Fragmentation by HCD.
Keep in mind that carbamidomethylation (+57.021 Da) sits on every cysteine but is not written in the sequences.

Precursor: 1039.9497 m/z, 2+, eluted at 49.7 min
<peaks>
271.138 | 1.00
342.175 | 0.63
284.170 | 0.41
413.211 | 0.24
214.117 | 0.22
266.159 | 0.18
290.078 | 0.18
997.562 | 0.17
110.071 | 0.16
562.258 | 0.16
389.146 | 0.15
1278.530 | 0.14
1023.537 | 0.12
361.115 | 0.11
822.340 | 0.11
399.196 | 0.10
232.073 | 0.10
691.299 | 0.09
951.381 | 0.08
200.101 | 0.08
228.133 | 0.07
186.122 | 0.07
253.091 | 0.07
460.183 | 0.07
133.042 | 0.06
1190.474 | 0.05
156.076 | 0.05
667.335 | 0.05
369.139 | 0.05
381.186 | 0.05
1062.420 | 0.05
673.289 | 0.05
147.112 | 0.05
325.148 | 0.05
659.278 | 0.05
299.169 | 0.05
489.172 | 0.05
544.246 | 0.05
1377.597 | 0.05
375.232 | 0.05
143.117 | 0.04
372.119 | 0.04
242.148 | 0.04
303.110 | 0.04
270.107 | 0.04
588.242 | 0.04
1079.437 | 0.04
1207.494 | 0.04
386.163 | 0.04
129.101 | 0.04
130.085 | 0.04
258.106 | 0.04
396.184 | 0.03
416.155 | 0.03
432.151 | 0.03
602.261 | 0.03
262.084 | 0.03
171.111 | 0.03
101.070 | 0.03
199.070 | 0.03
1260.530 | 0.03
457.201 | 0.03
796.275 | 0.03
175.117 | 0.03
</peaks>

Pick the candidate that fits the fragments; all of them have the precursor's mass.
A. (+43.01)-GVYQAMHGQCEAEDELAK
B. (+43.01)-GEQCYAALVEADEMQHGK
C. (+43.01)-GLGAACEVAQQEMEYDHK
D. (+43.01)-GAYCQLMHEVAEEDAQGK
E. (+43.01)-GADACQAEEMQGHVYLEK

Answer: C ((+43.01)-GLGAACEVAQQEMEYDHK).

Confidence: very high, 99%
Fragment ions:
  147.112 y1 +K
  284.170 y2 +H
  399.196 y3 +D
  562.258 y4 +Y
  691.299 y5 +E
  822.340 y6 +M
  951.381 y7 +E
  1079.437 y8 +Q
  1207.494 y9 +Q
  1278.530 y10 +A
  1377.597 y11 +V
  214.117 b2 +(+43.01)-GL
  271.138 b3 +G
  342.175 b4 +A
  413.211 b5 +A
  129.101 y1-H2O
  130.085 y1-NH3
  266.159 y2-H2O
  381.186 y3-H2O
  544.246 y4-H2O
  673.289 y5-H2O
  1062.420 y8-NH3
  1190.474 y9-NH3
  1260.530 y10-H2O
  186.122 a2
  143.117 internal LG-CO
  171.111 internal LG
  200.101 internal AQ
  232.073 internal AC
  242.148 internal LGA
  253.091 internal DH
  258.106 internal QE
  262.084 internal CE-CO
  290.078 internal CE
  299.169 internal VAQ
  303.110 internal AAC
  361.115 internal ACE
  386.163 internal QQE
  389.146 internal CEV
  416.155 internal YDH
  432.151 internal AACE
  457.201 internal AQQE
  460.183 internal ACEV
  101.070 Q immonium
  110.071 H immonium
  133.042 C(cam) immonium